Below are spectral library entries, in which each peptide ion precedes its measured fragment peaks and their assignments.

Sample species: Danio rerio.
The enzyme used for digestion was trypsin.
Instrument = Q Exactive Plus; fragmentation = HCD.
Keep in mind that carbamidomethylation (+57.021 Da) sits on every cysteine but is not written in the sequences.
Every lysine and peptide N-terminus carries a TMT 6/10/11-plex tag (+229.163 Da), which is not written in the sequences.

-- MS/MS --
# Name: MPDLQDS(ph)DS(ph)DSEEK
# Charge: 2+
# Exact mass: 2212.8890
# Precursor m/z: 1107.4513
102.055 | 5 [imm(E)] / 110.071 | 15 / 112.162 | 4 / 117.732 | 5 / 138.054 | 28 / 141.101 | 7 / 155.115 | 7 / 158.135 | 7 /
167.080 | 7 / 168.064 | 14 / 169.096 | 11 / 173.148 | 8 / 175.118 | 12 / 175.155 | 7 / 185.090 | 8 / 186.074 | 9 /
188.158 | 5 / 199.070 | 5 / 204.085 | 25 / 213.084 | 5 / 230.168 | 100 [intact tag] / 232.139 | 7 / 237.165 | 7 / 241.080 | 6 /
248.178 | 14 / 259.090 | 9 / 272.169 | 7 / 273.210 | 8 / 274.090 | 13 / 301.205 | 17 / 313.240 | 4 / 331.215 | 5 /
333.213 | 14 [a_1] / 335.226 | 6 / 361.207 | 44 [b_1] / 366.136 | 6 / 376.272 | 54 [y_1] / 471.309 | 19 / 473.324 | 58 / 494.276 | 10 /
504.329 | 5 / 505.312 | 11 [y_2] / 507.834 | 8 / 544.360 | 8 / 572.391 | 8 / 573.284 | 32 [b_3] / 586.407 | 5 / 593.345 | 17 /
601.381 | 26 / 634.354 | 5 [y_3] / 639.396 | 28 / 641.411 | 34 / 669.446 | 16 / 670.360 | 6 / 721.386 | 17 [y_4] / 734.875 | 4 /
814.420 | 9 [b_5] / 820.855 | 5 / 829.357 | 5 / 836.410 | 6 [y_5] / 863.918 | 5 / 885.501 | 4 / 905.422 | 6 / 921.425 | 5 /
922.177 | 5 / 929.451 | 14 [b_6] / 998.469 | 7 [b_7-H3PO4] / 1000.459 | 6 / 1001.462 | 17 / 1009.464 | 83 / 1014.663 | 13 / 1018.469 | 23 /
1027.494 | 5 / 1029.528 | 5 / 1034.513 | 5 / 1036.452 | 6 / 1037.186 | 5 / 1042.759 | 4 / 1042.854 | 6 / 1049.437 | 5 /
1050.446 | 7 / 1050.584 | 6 / 1051.080 | 8 / 1058.012 | 8 / 1058.439 | 36 / 1059.101 | 47 / 1059.600 | 75 / 1068.609 | 6 /
1075.866 | 5 / 1077.497 | 4 / 1089.475 | 10 / 1101.478 | 5 / 1187.454 | 7 [y_8-H3PO4] / 1211.468 | 5 [b_8] / 1265.656 | 6 / 1280.523 | 5 /
1297.535 | 4 / 1445.643 | 5 / 1657.713 | 9 / 1860.779 | 5
Reliability: almost certain

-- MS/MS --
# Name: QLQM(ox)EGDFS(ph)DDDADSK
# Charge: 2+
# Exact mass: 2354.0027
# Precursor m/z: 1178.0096
107.967 | 1 / 121.886 | 2 / 121.891 | 6 / 121.947 | 3 / 122.002 | 3 / 125.446 | 4 / 125.502 | 3 / 125.558 | 3 /
138.054 | 5 / 158.135 | 1 / 168.065 | 3 / 173.149 | 3 / 175.118 | 2 / 175.156 | 1 / 176.159 | 3 / 188.159 | 1 /
204.086 | 5 / 230.170 | 30 [intact tag] / 247.196 | 1 / 248.180 | 3 / 274.091 | 1 / 329.237 | 1 / 330.232 | 5 [a_1] / 358.228 | 24 [b_1] /
376.275 | 9 [y_1] / 443.317 | 3 [a_2] / 445.295 | 2 [y_2-H2O] / 462.304 | 2 / 463.306 | 53 [y_2] / 471.311 | 14 [b_2] / 473.326 | 2 / 488.338 | 1 /
543.297 | 1 / 571.375 | 4 [a_3] / 578.333 | 4 [y_3] / 599.370 | 16 [b_3] / 649.370 | 21 [y_4] / 682.406 | 5 [b_4-CH4SO] / 746.400 | 2 [b_4] / 764.397 | 12 [y_5] /
811.450 | 6 [b_5-CH4SO] / 861.412 | 1 [y_6-H2O] / 868.468 | 2 [b_6-CH4SO] / 875.446 | 5 [b_5] / 879.423 | 13 [y_6] / 929.484 | 1 / 932.469 | 1 [b_6] / 983.497 | 12 [b_7-CH4SO] /
994.450 | 5 [y_7] / 1001.466 | 1 / 1018.460 | 1 / 1047.495 | 7 [b_7] / 1054.002 | 3 / 1063.471 | 3 [y_8-H3PO4] / 1066.015 | 1 / 1066.505 | 2 /
1079.506 | 1 / 1081.491 | 1 / 1083.024 | 1 / 1088.012 | 11 / 1089.452 | 1 / 1090.459 | 1 / 1096.515 | 1 / 1097.018 | 100 /
1103.480 | 2 / 1106.023 | 11 / 1111.005 | 1 / 1111.495 | 2 / 1115.016 | 1 / 1120.010 | 17 / 1128.508 | 1 / 1129.015 | 85 [precursor-H3PO4++] /
1131.560 | 1 / 1136.994 | 2 / 1138.018 | 11 / 1146.007 | 12 [precursor-CH4SO++] / 1160.485 | 1 / 1169.001 | 3 [precursor-H2O++] / 1194.562 | 1 [b_8] / 1195.561 | 1 [b_8 13C] /
1199.592 | 2 / 1210.540 | 14 [y_9-H3PO4] / 1228.545 | 1 / 1263.578 | 2 [b_9-H3PO4] / 1308.526 | 2 [y_9] / 1314.614 | 3 / 1325.564 | 2 [y_10-H3PO4] / 1378.611 | 2 [b_10-H3PO4] /
1382.591 | 5 [y_11-H3PO4] / 1429.637 | 3 / 1493.631 | 3 [b_11-H3PO4] / 1511.626 | 2 [y_12-H3PO4] / 1544.665 | 3 / 1594.670 | 3 / 1608.663 | 2 [b_12-H3PO4] / 1730.731 | 6 /
1794.734 | 2 [b_14-H3PO4] / 1835.791 | 1 / 2035.909 | 2 / 2101.908 | 2
Reliability: almost certain

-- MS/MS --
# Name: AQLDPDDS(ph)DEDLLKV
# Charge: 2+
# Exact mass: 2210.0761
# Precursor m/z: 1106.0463
107.966 | 9 / 138.054 | 21 / 168.064 | 8 / 175.117 | 11 / 204.085 | 17 / 216.681 | 16 / 230.168 | 62 [intact tag] / 273.210 | 9 [a_1] /
274.090 | 12 / 301.204 | 24 [b_1] / 335.226 | 31 / 376.272 | 23 / 429.261 | 12 [b_2] / 473.324 | 17 / 475.340 | 21 [y_2] / 542.342 | 12 [b_3] /
572.391 | 19 / 590.895 | 37 / 657.371 | 100 [b_4] / 669.444 | 38 / 701.505 | 16 [y_4] / 728.116 | 12 / 748.456 | 8 / 759.402 | 9 /
766.284 | 12 / 779.479 | 10 / 779.928 | 8 / 788.625 | 10 / 794.322 | 9 / 810.642 | 8 / 811.259 | 8 / 822.879 | 8 /
825.580 | 8 / 858.798 | 10 / 860.166 | 9 / 869.450 | 9 [b_6] / 878.155 | 12 / 890.389 | 8 / 893.779 | 11 / 896.813 | 11 /
904.411 | 12 / 910.136 | 8 / 916.029 | 9 / 917.062 | 10 / 920.313 | 11 / 921.278 | 12 / 926.989 | 12 / 933.641 | 10 /
934.971 | 9 / 939.506 | 10 / 941.710 | 11 / 949.111 | 13 / 957.367 | 11 / 960.477 | 11 / 968.197 | 8 / 968.596 | 13 /
970.416 | 13 / 975.993 | 8 / 984.473 | 9 [b_7] / 985.918 | 11 / 988.605 | 9 / 1005.336 | 9 / 1007.512 | 19 / 1008.206 | 14 /
1008.956 | 27 / 1009.204 | 15 / 1010.062 | 8 / 1013.549 | 8 / 1013.735 | 12 / 1015.312 | 11 / 1024.158 | 9 / 1030.333 | 12 /
1030.885 | 8 / 1032.639 | 8 / 1033.201 | 12 / 1033.454 | 8 / 1034.008 | 11 / 1042.913 | 11 / 1046.465 | 9 / 1048.047 | 11 /
1049.042 | 15 / 1050.286 | 13 / 1057.047 | 76 [precursor-H3PO4++] / 1059.766 | 13 / 1066.047 | 12 / 1066.424 | 10 / 1080.800 | 8 / 1085.972 | 9 /
1096.372 | 8 / 1097.361 | 9 / 1116.595 | 8 / 1118.941 | 8 / 1127.075 | 8 / 1187.921 | 9 / 1188.281 | 8 / 1244.645 | 14 [y_9-H3PO4] /
1266.664 | 8 / 1314.559 | 9 / 1456.718 | 22 [y_11-H3PO4] / 1554.694 | 11 [y_11]
Reliability: almost certain

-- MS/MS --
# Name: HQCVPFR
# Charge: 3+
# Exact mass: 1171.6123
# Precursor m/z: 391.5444
101.071 | 4 [imm(Q)] / 110.071 | 2 [imm(H)] / 112.087 | 2 [imm(R-NH3)] / 116.070 | 1 / 120.080 | 3 [imm(F)] / 133.043 | 6 [imm(C(cam))] / 140.143 | 2 / 149.023 | 100 /
158.092 | 2 [y_1-NH3] / 167.033 | 13 / 170.120 | 8 / 175.118 | 15 [y_1] / 184.117 | 3 [b_1++] / 192.631 | 4 / 203.117 | 1 / 210.123 | 3 [y_3++] /
217.133 | 3 / 230.169 | 9 [intact tag] / 232.110 | 2 / 234.149 | 2 / 245.127 | 2 / 248.146 | 8 [b_2++] / 256.660 | 6 / 272.069 | 1 /
274.144 | 1 / 282.657 | 9 / 305.160 | 2 [y_2-NH3] / 305.651 | 4 / 314.164 | 13 / 319.648 | 2 [b_3-NH3++] / 322.186 | 3 [y_2] / 328.161 | 7 [b_3++] /
339.233 | 3 [a_1] / 355.185 | 2 / 356.069 | 8 / 357.065 | 3 / 358.232 | 21 / 363.698 | 1 / 364.236 | 6 / 367.227 | 16 [b_1] /
376.274 | 2 / 385.868 | 2 [precursor-NH3+++] / 393.248 | 2 / 394.696 | 2 / 401.228 | 1 [y_3-H2O] / 402.212 | 5 [y_3-NH3] / 419.238 | 29 [y_3] / 435.792 | 1 /
449.789 | 1 / 458.281 | 2 / 495.286 | 6 [b_2] / 505.315 | 2 / 518.306 | 4 [y_4] / 564.307 | 2 / 655.313 | 2 [b_3] / 678.336 | 3 [y_5]
Reliability: almost certain

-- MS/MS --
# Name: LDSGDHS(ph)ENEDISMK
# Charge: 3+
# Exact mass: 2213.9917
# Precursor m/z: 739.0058
102.055 | 6 [imm(E)] / 110.071 | 40 [imm(H)] / 173.149 | 3 / 175.119 | 3 / 176.159 | 3 / 230.170 | 39 [intact tag] / 244.092 | 3 [int. EN] / 248.180 | 7 /
301.243 | 3 / 303.176 | 4 / 315.259 | 3 [a_1] / 329.238 | 11 / 343.254 | 5 [b_1] / 376.275 | 48 [y_1] / 413.715 | 9 / 418.708 | 5 [b_6-H2O++] /
427.713 | 19 [b_6++] / 453.217 | 5 / 458.280 | 26 [b_2] / 462.223 | 37 [b_7-H3PO4++] / 464.322 | 7 / 471.228 | 3 / 473.327 | 15 / 503.741 | 4 /
507.315 | 34 [y_2] / 511.211 | 8 [b_7++] / 512.747 | 17 / 512.848 | 13 / 517.739 | 6 / 526.248 | 3 / 526.745 | 32 [b_8-H3PO4++] / 535.257 | 4 /
540.332 | 3 / 561.257 | 4 / 569.769 | 9 / 570.342 | 3 / 570.812 | 3 / 574.762 | 11 / 575.727 | 4 [b_8++] / 576.237 | 3 /
576.335 | 4 [y_3-H2O] / 583.766 | 27 [b_9-H3PO4++] / 593.344 | 4 / 594.347 | 100 [y_3] / 602.332 | 7 [b_4] / 618.759 | 4 / 619.358 | 6 / 620.352 | 3 /
632.754 | 11 [b_9++] / 634.290 | 7 / 639.280 | 6 / 648.287 | 28 [b_10-H3PO4++] / 654.875 | 5 / 657.292 | 3 / 669.375 | 5 / 675.021 | 3 /
688.280 | 5 / 689.893 | 8 / 694.336 | 5 / 694.666 | 16 / 696.794 | 17 / 697.286 | 23 / 698.886 | 3 / 700.003 | 4 /
700.339 | 29 / 705.800 | 66 [b_11-H3PO4++] / 706.005 | 8 / 706.343 | 61 [precursor-H3PO4+++] / 707.077 | 10 / 707.424 | 49 [y_4] / 707.745 | 7 / 712.349 | 4 /
713.416 | 4 / 714.805 | 4 / 716.356 | 3 / 717.359 | 55 [b_5] / 732.993 | 6 [precursor-H2O+++] / 745.781 | 4 [b_11-H2O++] / 746.279 | 9 [b_11-NH3++] / 748.340 | 4 /
753.833 | 3 / 754.788 | 31 [b_11++] / 762.341 | 7 [b_12-H3PO4++] / 787.424 | 5 / 796.851 | 5 / 797.341 | 6 / 805.853 | 4 [b_13-H3PO4++] / 822.456 | 38 [y_5] /
830.370 | 4 [y_13-H3PO4++] / 854.419 | 13 [b_6] / 923.436 | 4 [b_7-H3PO4] / 933.486 | 7 [y_6-H2O] / 951.499 | 15 [y_6] / 972.442 | 4 / 980.444 | 5 / 1050.554 | 4 /
1065.542 | 16 [y_7] / 1176.559 | 4 / 1194.588 | 5 [y_8] / 1263.609 | 6 [y_9-H3PO4]
Reliability: almost certain